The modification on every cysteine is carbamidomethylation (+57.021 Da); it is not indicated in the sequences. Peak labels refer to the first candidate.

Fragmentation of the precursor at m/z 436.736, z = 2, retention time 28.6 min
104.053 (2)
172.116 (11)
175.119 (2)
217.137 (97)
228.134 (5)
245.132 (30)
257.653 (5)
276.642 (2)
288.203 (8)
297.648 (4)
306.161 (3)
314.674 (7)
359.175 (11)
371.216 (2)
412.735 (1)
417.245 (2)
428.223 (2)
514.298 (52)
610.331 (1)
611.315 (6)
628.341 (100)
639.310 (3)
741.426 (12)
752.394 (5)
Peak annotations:
* 175.119 = y1 +R
* 288.203 = y2 +L
* 417.245 = y3 +E
* 514.298 = y4 +P
* 257.653 = y4++
* 628.341 = y5 +N
* 314.674 = y5++
* 741.426 = y6 +I
* 371.216 = y6++
* 245.132 = b2 +MI
* 359.175 = b3 +N
* 610.331 = y5-H2O
* 611.315 = y5-NH3
* 306.161 = y5-NH3++
* 217.137 = a2
* 428.223 = p-NH3++
* 228.134 = internal-IN
* 104.053 = M immonium
What it could be:
* MINPELR | 99%
PTMs: none
Monoisotopic mass: 871.4586 Da
Share of listed intensity explained: 93%
Bond coverage: 6 of 6
Neutral mass: 871.457 Da
Order not shown by the fragments: none

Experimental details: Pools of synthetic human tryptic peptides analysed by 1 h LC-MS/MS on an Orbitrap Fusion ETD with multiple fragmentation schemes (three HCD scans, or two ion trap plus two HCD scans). Sample conditions: run type: standard. Fragmentation method: HCD. Sample: chemically synthesised peptides.